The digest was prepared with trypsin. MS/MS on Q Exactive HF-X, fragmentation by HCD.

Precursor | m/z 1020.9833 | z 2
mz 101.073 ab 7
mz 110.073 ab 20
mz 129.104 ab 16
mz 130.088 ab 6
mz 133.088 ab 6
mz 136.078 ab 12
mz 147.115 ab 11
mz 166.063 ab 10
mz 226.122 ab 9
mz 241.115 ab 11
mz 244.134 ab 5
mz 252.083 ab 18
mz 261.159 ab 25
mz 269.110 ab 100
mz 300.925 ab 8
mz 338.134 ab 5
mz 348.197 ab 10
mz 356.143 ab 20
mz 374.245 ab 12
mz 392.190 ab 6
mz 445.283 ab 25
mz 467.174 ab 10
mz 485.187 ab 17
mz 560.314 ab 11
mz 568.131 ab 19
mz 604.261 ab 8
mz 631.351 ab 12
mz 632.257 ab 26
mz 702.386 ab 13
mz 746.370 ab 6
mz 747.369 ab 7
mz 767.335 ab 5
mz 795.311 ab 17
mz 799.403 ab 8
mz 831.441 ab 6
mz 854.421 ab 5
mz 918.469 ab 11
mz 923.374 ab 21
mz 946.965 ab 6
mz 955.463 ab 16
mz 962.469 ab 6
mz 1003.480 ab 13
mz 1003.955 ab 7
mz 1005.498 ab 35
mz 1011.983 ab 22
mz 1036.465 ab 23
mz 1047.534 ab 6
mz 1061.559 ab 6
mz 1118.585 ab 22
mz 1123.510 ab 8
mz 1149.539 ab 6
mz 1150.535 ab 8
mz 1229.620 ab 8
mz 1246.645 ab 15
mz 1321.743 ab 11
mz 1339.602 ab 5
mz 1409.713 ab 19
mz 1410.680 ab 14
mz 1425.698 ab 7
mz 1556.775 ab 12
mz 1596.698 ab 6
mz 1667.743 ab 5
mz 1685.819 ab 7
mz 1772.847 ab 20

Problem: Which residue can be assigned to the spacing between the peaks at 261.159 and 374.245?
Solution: Observed 113.086, residue mass 113.084, matched to leucine or isoleucine (L/I).

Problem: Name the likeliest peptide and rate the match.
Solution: MHSEFYQLSSEAADALNK
Estimated probability: 0.99

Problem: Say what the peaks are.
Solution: {"101.07": "Q immonium", "110.07": "H immonium", "129.10": "y1-H2O", "130.09": "y1-NH3", "136.08": "Y immonium", "147.12": "y1", "241.12": "a2", "244.13": "y2-NH3", "261.16": "y2", "269.11": "b2", "338.13": "b3-H2O", "356.14": "b3", "374.25": "y3", "445.28": "y4", "467.17": "b4-H2O", "485.19": "b4", "560.31": "y5", "604.26": "a5", "631.35": "y6", "632.26": "b5", "702.39": "y7", "831.44": "y8", "918.47": "y9", "923.37": "b7", "955.46": "y17(2+)", "1005.50": "y10", "1011.98": "precursor-H2O(2+)", "1036.47": "b8", "1118.59": "y11", "1123.51": "b9", "1229.62": "y12-NH3", "1246.65": "y12", "1409.71": "y13", "1556.78": "y14", "1596.70": "b14", "1685.82": "y15", "1772.85": "y16"}

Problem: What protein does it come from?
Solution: S-adenosylmethionine:tRNA ribosyltransferase-isomerase (queA, A0AB35FYP1, Leuconostoc gelidum), residues 234 to 251; number of other genes with the same peptide: 1.

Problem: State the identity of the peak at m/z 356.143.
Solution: m/z 356.143 is labelled b3, which refers to the first 3 residues (MHS), charge 1+.

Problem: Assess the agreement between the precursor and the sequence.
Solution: The theoretical m/z is 1020.9702, which gives an error of +12.8 ppm.

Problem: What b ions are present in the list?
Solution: b2, b3, b4, b5, b7, b8, b9 and b14.